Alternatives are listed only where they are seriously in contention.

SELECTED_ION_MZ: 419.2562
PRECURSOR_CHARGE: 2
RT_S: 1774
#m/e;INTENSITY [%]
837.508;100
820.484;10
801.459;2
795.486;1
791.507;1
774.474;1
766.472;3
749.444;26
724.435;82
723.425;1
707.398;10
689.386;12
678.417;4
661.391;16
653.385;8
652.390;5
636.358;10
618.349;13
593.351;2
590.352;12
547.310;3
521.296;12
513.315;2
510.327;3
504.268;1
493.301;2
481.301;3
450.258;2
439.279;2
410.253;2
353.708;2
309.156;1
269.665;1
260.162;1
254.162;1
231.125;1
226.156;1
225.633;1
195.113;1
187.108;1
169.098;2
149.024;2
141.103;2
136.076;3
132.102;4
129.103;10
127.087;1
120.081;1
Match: APRRGPAL (0.99)
Mods: none | Elemental formula: C36H64N14O9 | Error: -0.3 ppm | Intensity explained: 49% | Backbone bonds with an ion: 6 of 7 | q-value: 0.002 | Protein match: DNA excision repair protein ERCC-6 (ERCC6, Q03468) | Position in protein: 65-72 | Precursor neutral mass: 836.498 Da | Order not shown by the fragments: P6-A7
Ions assigned:
mz,ion
132.10,y1
141.10,a2
169.10,b2
269.67,b5²⁺
353.71,b7²⁺
410.25,precursor-H2O²⁺
481.30,b4
513.32,y5
521.30,b5-NH3
618.35,b6-NH3
652.39,y6-NH3
689.39,b7-NH3
749.44,y7-NH3
766.47,y7
837.51,precursor

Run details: Sample species: Homo sapiens. Experimental condition: material: lung tumor tissue; clinical group: non-small cell lung carcinoma; extract: MHC class I immunoprecipitation (W6/32), eluted peptides. The peptides were measured without protease digestion. For these measurements the instrument was orbitrap.